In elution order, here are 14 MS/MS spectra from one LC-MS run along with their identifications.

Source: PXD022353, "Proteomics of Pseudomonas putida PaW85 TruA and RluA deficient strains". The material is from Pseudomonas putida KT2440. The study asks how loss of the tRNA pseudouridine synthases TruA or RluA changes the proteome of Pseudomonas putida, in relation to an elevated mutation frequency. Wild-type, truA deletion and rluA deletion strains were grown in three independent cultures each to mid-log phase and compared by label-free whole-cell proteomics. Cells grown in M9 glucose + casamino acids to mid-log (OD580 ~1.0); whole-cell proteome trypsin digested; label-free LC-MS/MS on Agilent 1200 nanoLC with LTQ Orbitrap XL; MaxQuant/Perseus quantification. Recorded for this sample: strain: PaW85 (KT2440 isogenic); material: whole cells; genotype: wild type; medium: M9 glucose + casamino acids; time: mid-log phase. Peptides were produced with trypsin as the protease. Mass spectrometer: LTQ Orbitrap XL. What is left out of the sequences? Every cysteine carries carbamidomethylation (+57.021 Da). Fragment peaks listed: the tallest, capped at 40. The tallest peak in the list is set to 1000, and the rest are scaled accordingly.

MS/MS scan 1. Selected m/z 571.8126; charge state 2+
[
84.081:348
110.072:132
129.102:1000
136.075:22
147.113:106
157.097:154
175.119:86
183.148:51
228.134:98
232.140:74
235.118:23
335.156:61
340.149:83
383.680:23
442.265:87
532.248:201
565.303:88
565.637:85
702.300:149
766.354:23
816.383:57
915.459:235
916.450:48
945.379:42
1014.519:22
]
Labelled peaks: 147.11 (y1 +K); 816.38 (y8); 915.46 (y9 +V); 1014.52 (y10 +V); 129.10 (y1-H2O); 84.08 (imm. K-NH3); 136.08 (imm. Y)
Interpretation: KVVASGGAYYK
Assignment confidence: probable, 90%

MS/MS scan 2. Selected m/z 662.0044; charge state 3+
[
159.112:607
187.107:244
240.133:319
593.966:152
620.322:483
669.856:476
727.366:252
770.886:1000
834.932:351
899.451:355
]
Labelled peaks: 620.32 (y10(2+)); 669.86 (y11(2+) +V); 727.37 (y12(2+) +D); 770.89 (y13(2+) +S); 834.93 (y14(2+) +K); 899.45 (y15(2+) +E); 187.11 (b2 +SV); 159.11 (a2)
Interpretation: SVEKSDVPALQNCPQRR
Assignment confidence: probable, 90%

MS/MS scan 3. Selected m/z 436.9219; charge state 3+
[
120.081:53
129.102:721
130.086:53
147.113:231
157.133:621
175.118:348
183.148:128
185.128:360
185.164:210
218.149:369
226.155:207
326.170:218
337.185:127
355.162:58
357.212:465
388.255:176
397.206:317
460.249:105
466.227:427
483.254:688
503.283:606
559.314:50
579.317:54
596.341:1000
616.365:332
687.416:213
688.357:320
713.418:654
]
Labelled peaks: 147.11 (y1 +K); 218.15 (y2 +A); 388.26 (y4 +AV); 503.28 (y5 +D); 616.37 (y6 +L); 713.42 (y7 +P); 357.21 (y7(2+)); 226.16 (b2 +KP); 483.25 (b4 +EQ); 596.34 (b5 +L); 129.10 (y1-H2O); 130.09 (y1-NH3); 337.19 (b3-H2O); 466.23 (b4-NH3); 579.32 (b5-NH3); 326.17 (int PLD); 355.16 (int PEQ); 397.21 (int PLDA)
Interpretation: KPEQLPLDAVAK
Assignment confidence: confident, 99%

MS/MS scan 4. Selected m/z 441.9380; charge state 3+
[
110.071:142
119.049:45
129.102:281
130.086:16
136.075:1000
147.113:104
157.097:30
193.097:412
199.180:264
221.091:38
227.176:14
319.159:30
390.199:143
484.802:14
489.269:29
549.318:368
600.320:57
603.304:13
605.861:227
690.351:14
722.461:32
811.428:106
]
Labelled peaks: 147.11 (y1 +K); 319.16 (y3 +GD); 390.20 (y4 +A); 489.27 (y5 +V); 484.80 (y9(2+)); 549.32 (y10(2+) +E); 605.86 (y11(2+) +I); 227.18 (b2 +LI); 722.46 (b6); 129.10 (y1-H2O); 130.09 (y1-NH3); 199.18 (a2)
Interpretation: LIERPILVAGDK
Assignment confidence: confident, 99%

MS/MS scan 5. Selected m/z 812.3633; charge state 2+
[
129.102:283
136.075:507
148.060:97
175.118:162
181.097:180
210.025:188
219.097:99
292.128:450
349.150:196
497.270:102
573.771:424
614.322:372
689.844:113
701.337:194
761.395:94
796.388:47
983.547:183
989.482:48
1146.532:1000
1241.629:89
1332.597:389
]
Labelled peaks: 175.12 (y1 +R); 614.32 (y6); 761.40 (y7 +F); 1146.53 (y10 +PCQ); 573.77 (y10(2+)); 1332.60 (y12 +GE); 292.13 (b2 +YQ); 349.15 (b3 +G); 136.08 (imm. Y)
Interpretation: YQGEPCQFPGAVDR
Assignment confidence: probable, 90%

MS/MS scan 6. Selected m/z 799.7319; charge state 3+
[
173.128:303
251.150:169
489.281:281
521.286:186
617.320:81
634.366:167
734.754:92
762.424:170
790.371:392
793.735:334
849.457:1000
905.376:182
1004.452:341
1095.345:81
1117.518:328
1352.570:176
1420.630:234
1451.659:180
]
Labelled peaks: 521.29 (y4); 634.37 (y5 +L); 762.42 (y6 +Q); 849.46 (y7 +S); 489.28 (y8(2+) +K); 905.38 (b8); 1004.45 (b9 +V); 1117.52 (b10 +L); 1420.63 (b13 +TSD); 173.13 (a2); 793.74 (p-H2O(3+))
Interpretation: SLESGRCDVLTSDKSQLFAQR
Assignment confidence: probable, 90%

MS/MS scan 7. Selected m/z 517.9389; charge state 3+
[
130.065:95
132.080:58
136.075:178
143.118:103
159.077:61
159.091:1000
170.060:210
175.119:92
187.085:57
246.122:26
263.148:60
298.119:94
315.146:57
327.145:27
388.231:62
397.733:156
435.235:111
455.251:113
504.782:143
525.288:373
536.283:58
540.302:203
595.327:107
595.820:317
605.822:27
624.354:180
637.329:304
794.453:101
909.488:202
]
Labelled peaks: 175.12 (y1 +R); 388.23 (y3 +VN); 525.29 (y4 +H); 263.15 (y4(2+)); 624.35 (y5 +V); 794.45 (y7 +GL); 397.73 (y7(2+)); 909.49 (y8 +D); 455.25 (y8(2+)); 504.78 (y9(2+) +V); 540.30 (y10(2+) +A); 159.08 (b2 +AS); 595.33 (y11-H2O(2+)); 595.82 (y11-NH3(2+)); 327.15 (b3-H2O); 315.15 (int WQ); 159.09 (imm. W)
Interpretation: ASWQAVDGLVHVNR
Assignment confidence: confident, 99%

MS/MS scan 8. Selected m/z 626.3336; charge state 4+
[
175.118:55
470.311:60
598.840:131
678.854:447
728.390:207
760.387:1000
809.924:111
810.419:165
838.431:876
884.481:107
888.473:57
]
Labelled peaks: 175.12 (y1 +R); 598.84 (y10(2+)); 678.85 (y11(2+) +C); 760.39 (y12(2+) +Y); 809.92 (y13(2+) +V); 838.43 (y14(2+) +G); 728.39 (b7); 884.48 (b9 +VG); 810.42 (y13(2+) iso1)
Interpretation: TDKVNLGVGVYCNEEGRIPLLR
Assignment confidence: probable, 90%

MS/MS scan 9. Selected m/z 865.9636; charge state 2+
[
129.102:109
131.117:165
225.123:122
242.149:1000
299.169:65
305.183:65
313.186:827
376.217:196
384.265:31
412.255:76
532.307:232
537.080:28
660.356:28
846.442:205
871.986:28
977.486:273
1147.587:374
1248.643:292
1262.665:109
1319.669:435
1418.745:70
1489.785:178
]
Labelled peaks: 305.18 (y3 +TGK); 376.22 (y4 +A); 532.31 (y6 +GV); 660.36 (y7 +Q); 846.44 (y8 +W); 977.49 (y9 +M); 1147.59 (y11 +GI); 1248.64 (y12 +T); 1319.67 (y13 +A); 1418.75 (y14 +V); 1489.79 (y15 +A); 242.15 (b2 +LQ); 313.19 (b3 +A); 412.26 (b4 +V); 129.10 (y1-H2O); 225.12 (b2-NH3); 299.17 (int QAV)
Interpretation: LQAVATGIMWQGVATGK
Assignment confidence: confident, 99%

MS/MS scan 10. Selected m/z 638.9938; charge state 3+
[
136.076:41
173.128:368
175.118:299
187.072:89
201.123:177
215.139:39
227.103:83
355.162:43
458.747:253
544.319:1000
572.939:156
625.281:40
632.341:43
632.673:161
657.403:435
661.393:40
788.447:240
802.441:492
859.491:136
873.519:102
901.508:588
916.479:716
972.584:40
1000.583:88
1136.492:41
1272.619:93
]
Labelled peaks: 175.12 (y1 +R); 544.32 (y5); 657.40 (y6 +I); 788.45 (y7 +M); 859.49 (y8 +A); 187.07 (b2 +AD)
Interpretation: ADEAGAQLAGTAAMIGALQR
Assignment confidence: probable, 90%

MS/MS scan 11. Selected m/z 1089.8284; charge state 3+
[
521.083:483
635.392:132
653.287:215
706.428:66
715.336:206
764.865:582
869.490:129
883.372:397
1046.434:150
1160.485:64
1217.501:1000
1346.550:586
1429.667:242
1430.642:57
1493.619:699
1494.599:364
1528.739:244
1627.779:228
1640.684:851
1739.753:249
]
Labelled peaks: 653.29 (y5); 883.37 (y7 +TE); 1046.43 (y8 +Y); 1160.49 (y9 +N); 1217.50 (y10 +G); 1346.55 (y11 +E); 1493.62 (y12 +F); 1640.68 (y13 +F); 1739.75 (y14 +V); 635.39 (b6); 706.43 (b7 +A); 869.49 (b8 +Y); 1429.67 (b13); 715.34 (b13(2+)); 1528.74 (b14 +V); 764.87 (b14(2+)); 1627.78 (b15 +V)
Interpretation: VATHILAYEDDSNVVFFEGNYTEYEADR
Assignment confidence: probable, 90%

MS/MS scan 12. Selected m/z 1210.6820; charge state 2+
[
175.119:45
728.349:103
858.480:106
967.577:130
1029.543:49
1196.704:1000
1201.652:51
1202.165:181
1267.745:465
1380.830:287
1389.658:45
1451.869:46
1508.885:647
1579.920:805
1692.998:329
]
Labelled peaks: 175.12 (y1 +R); 858.48 (y8); 1196.70 (y11 +PIK); 1267.75 (y12 +A); 1380.83 (y13 +L); 1451.87 (y14 +A); 1508.89 (y15 +G); 1579.92 (y16 +A); 1693.00 (y17 +I); 967.58 (y19(2+) +QL); 728.35 (b8); 1202.17 (p-NH3(2+))
Interpretation: GVSAGDQLIAGALAPIKAGNSLQLR
Assignment confidence: probable, 90%

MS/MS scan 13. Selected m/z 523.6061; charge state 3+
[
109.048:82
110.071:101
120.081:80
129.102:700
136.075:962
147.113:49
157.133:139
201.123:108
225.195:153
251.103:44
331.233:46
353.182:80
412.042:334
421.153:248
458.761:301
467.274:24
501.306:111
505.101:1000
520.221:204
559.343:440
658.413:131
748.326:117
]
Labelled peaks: 147.11 (y1 +K); 331.23 (y3 +LA); 559.34 (y5 +ID); 658.41 (y6 +V); 421.15 (b3 +CPY); 520.22 (b4 +V); 748.33 (b6 +ID); 129.10 (y1-H2O); 201.12 (y2-NH3); 136.08 (imm. Y)
Interpretation: CPYVIDYVIDLAK
Assignment confidence: confident, 99%

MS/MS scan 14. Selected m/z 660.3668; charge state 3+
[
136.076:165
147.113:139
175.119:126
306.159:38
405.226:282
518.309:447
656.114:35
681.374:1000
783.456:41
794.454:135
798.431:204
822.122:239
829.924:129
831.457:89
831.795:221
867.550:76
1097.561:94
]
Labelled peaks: 175.12 (y1 +R); 306.16 (y2 +M); 405.23 (y3 +V); 518.31 (y4 +L); 681.37 (y5 +Y); 794.45 (y6 +L); 1097.56 (y9 +SDT); 783.46 (b7); 136.08 (imm. Y)
Interpretation: LKVLAEEVSDTLYLVMR
Assignment confidence: confident, 99%